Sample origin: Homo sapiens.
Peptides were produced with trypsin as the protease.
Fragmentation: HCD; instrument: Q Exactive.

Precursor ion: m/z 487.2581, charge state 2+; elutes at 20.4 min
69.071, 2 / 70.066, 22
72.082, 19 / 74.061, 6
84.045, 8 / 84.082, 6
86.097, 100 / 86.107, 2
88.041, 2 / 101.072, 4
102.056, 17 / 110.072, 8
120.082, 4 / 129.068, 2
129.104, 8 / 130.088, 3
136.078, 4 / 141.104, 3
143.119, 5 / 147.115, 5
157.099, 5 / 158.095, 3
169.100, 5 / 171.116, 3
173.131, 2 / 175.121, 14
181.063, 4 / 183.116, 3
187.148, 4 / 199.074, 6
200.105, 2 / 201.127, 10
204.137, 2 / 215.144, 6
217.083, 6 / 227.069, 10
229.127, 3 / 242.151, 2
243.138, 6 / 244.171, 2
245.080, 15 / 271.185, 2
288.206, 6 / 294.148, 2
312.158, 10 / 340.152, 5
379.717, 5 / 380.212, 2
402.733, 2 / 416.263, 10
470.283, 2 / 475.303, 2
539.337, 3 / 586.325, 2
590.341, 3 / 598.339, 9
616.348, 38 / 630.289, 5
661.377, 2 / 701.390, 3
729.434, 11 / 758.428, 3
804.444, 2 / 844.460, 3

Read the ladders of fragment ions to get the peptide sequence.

Converting the precursor at m/z 487.2581 (2+) to neutral mass gives 972.502 Da.

The y ladder begins at 19.018 (water plus a proton) and is read from the C-terminus:
y1 175.121: +156.103 = R
y2 288.206: +113.085 = L/I
y3 416.263: +128.057 = Q
y5 616.348: +200.085 = a gap that may be A + E (this step gives no order)
y6 729.434: +113.086 = L/I
y7 844.460: +115.026 = D
From the last y ion to the intact peptide (MH+): 129.05 = E

Combined: EDL(200.085 Da)QLR. These steps give only the mass of each gap. Any L could be I.

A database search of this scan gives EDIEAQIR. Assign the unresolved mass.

EA weighs 200.080, for the gap of 200.085.
Whole peptide: calculated 972.488 Da, measured 972.502.

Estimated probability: 99%
Assignments: y1 (175.12), y2 (288.21), y3 (416.26), y5 (616.35), y6 (729.43), y7 (844.46), b2 (245.08), y1-NH3 (158.10), y5-H2O (598.34), b2-H2O (227.07), b3-H2O (340.15), a1 (102.06), a2 (217.08), int. AQ (200.11), int. IE-CO (215.14), int. QI (242.15), int. IE (243.14), imm E-H2O (84.05), imm L/I (86.10), imm D (88.04), imm Q (101.07)